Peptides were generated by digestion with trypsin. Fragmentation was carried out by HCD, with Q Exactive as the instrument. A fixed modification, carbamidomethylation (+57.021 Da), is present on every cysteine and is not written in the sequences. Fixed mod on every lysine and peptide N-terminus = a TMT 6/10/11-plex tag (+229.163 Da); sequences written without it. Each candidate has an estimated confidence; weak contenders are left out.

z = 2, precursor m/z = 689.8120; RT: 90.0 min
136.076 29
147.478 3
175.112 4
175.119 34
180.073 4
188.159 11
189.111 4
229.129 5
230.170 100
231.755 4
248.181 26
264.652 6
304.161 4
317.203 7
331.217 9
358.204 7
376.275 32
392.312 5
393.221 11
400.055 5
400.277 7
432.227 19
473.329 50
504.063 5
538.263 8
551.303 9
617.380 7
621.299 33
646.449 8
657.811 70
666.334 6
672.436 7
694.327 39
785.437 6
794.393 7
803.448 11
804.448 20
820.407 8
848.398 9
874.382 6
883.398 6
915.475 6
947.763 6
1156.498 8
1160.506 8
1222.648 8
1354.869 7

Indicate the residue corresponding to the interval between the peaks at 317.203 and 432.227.
The match is aspartate (D): gap 115.024, residue mass 115.027.

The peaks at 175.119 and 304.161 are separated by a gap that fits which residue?
Observed 129.042, residue mass 129.043, matched to glutamate (E).

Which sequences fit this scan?
SDFDM(+15.99)AYER [0.99]

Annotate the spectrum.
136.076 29 Imm-Y
147.478 3 ?
175.112 4 ?
175.119 34 y1
180.073 4 ?
188.159 11 ?
189.111 4 ?
229.129 5 ?
230.170 100 cleaved tag
231.755 4 ?
248.181 26 ?
264.652 6 ?
304.161 4 y2
317.203 7 b1
331.217 9 ?
358.204 7 ?
376.275 32 ?
392.312 5 ?
393.221 11 ?
400.055 5 ?
400.277 7 ?
432.227 19 b2
473.329 50 ?
504.063 5 ?
538.263 8 y4
551.303 9 a3
617.380 7 ?
621.299 33 y5-CH4SO
646.449 8 ?
657.811 70 parent-CH4SO^2
666.334 6 a4
672.436 7 ?
694.327 39 b4
785.437 6 ?
794.393 7 ?
803.448 11 ?
804.448 20 ?
820.407 8 ?
848.398 9 b6-CH4SO
874.382 6 ?
883.398 6 y7-CH4SO
915.475 6 ?
947.763 6 ?
1156.498 8 ?
1160.506 8 ?
1222.648 8 ?
1354.869 7 ?